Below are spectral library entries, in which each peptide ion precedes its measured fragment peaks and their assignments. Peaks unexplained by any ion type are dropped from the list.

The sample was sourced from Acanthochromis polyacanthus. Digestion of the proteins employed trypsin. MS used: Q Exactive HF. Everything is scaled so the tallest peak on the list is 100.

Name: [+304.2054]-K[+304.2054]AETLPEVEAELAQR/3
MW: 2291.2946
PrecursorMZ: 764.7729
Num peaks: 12
175.119 75 y1
305.210 59 cleaved tag
369.260 30 b1^2
469.298 43 b3^2
487.297 31 y4
510.817 30 b4-H2O^2
519.823 48 b4^2
576.365 40 b5^2
687.378 27 y6
816.417 29 y7
915.495 31 y8
1141.586 100 y10
Probability: 0.99

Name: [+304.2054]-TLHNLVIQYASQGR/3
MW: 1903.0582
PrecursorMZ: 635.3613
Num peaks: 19
101.071 9 imm Q
110.071 100 imm H
136.076 19 imm Y
175.119 35 y1
252.109 5 internal-HN
328.702 16 b3^2
385.725 29 b4^2
406.258 13 b1
442.271 16 b5^2
447.232 5 y4
501.330 8 b2-H2O
518.268 18 y5
519.342 29 b2
656.404 7 b3
681.328 23 y6
792.365 5 y7-NH3
809.390 25 y7
922.477 39 y8
1021.537 20 y9
Probability: 0.99

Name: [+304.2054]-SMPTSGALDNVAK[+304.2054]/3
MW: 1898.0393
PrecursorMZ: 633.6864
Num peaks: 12
305.210 26 cleaved tag
343.160 11 internal-LDN
392.244 25 b1
451.316 58 y1
505.271 6 b2-H2O
522.353 100 y2
523.283 48 b2
621.414 5 y3
735.461 6 y4
865.436 17 b6
936.479 31 b7
1164.579 9 b9
Probability: 0.99